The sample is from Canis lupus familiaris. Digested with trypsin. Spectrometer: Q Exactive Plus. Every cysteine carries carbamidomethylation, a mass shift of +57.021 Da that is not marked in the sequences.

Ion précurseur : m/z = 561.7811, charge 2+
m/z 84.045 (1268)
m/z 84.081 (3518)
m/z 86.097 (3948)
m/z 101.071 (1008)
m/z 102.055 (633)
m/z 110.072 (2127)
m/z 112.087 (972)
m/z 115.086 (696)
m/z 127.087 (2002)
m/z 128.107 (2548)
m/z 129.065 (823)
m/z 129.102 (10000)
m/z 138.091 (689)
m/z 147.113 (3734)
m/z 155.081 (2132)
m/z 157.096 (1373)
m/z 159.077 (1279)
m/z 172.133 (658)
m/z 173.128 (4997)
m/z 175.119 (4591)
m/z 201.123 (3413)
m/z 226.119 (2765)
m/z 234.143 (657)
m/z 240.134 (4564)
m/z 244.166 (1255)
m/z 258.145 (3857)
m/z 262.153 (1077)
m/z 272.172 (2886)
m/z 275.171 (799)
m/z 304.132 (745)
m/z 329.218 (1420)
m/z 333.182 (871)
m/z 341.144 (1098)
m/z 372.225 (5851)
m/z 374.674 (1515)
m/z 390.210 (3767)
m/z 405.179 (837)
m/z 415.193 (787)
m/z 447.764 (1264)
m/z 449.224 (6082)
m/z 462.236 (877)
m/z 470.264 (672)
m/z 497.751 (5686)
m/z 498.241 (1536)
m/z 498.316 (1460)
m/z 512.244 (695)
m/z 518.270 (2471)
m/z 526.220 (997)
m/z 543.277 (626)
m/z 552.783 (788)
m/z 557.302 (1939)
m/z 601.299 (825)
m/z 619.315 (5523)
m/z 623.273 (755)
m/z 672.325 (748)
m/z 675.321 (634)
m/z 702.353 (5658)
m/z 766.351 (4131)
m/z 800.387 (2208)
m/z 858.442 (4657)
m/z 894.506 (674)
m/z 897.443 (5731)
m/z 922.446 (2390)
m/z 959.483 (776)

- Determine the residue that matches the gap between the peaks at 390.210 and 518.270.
  The interval measures 128.060 and matches glutamine (Q), residue mass 128.059.

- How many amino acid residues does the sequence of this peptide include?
  A total of 11 residues.

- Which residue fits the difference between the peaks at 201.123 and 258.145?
  The peaks are 57.022 apart, matching glycine (G) with residue mass 57.021.

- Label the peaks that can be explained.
  84.05: immonium Q-NH3, 101.07: immonium Q, 112.09: immonium R-NH3, 173.13: a2, 175.12: y1, 201.12: b2, 240.13: b3-H2O, 258.15: b3, 262.15: y2, 304.13: GVM(+15.99) internal, 374.67: y7-H2O 2+, 390.21: y4, 405.18: TGVM(+15.99) internal, 512.24: y10 2+, 518.27: y5, 601.30: y6-H2O, 619.32: y6, 702.35: y7-CH4SO, 766.35: y7, 858.44: y9-CH4SO, 922.45: y9

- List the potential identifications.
  VTGVM(+15.99)TQGASR [confident]

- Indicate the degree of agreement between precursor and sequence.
  By calculation the m/z is 561.7822, which means an error of -2.0 ppm.

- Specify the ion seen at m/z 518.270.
  Identity of m/z 518.270: y5 - the last 5 residues (QGASR), charge 1+.

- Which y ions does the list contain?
  y1, y2, y4, y5, y6, y7, y9 and y10.